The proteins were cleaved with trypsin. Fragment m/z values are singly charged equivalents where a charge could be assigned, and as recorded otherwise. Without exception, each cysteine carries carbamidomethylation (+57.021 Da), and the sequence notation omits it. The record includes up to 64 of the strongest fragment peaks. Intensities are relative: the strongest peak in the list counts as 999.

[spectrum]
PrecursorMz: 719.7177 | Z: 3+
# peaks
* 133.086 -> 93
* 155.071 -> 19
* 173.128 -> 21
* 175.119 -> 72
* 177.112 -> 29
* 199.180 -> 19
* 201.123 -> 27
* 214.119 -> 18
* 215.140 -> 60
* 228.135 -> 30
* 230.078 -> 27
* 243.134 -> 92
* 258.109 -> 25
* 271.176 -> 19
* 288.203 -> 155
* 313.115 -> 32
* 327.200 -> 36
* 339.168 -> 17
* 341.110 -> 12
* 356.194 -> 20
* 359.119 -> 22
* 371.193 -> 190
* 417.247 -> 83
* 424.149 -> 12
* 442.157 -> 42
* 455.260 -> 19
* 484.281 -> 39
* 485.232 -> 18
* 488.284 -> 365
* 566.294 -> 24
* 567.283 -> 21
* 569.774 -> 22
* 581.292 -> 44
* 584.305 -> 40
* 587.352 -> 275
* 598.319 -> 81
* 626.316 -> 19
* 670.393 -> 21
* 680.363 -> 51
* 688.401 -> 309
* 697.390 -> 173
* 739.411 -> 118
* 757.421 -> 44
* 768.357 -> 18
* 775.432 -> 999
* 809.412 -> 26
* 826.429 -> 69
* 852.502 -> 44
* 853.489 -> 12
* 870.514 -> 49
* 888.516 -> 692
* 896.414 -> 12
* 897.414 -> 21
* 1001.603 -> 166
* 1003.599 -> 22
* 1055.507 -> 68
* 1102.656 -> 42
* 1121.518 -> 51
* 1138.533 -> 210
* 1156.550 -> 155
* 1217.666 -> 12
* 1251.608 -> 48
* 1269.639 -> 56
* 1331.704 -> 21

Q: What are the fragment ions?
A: 175.119 y1 +R; 288.203 y2 +L; 417.247 y3 +E; 488.284 y4 +A; 587.352 y5 +V; 688.401 y6 +T; 775.432 y7 +S; 888.516 y8 +L; 1001.603 y9 +L; 1102.656 y10 +T; 1217.666 y11 +D; 243.134 b2 +IE; 371.193 b3 +Q; 484.281 b4 +L; 598.319 b5 +N; 697.390 b6 +V; 826.429 b7 +E; 1055.507 b9 +ND; 1156.550 b10 +T; 1269.639 b11 +L; 271.176 y2-17; 670.393 y6-18; 757.421 y7-18; 581.292 b5-17; 680.363 b6-17; 809.412 b7-17; 1138.533 b10-18; 215.140 a2; 173.128 internal LS-28; 201.123 internal LS; 214.119 internal NV; 228.135 internal LN; 230.078 internal ND; 258.109 internal EQ; 341.110 internal END-18; 356.194 internal QLN; 359.119 internal END; 455.260 internal QLNV

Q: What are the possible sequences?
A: IEQLNVENDTLLSTVAELR (0.99)

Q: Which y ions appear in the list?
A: y1, y2, y3, y4, y5, y6, y7, y8, y9, y10 and y11.

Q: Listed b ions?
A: b2, b3, b4, b5, b6, b7, b9, b10 and b11.

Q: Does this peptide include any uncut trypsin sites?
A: None.

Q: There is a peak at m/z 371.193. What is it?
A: The ion b3 accounts for m/z 371.193: the first 3 residues (IEQ), charge 1+.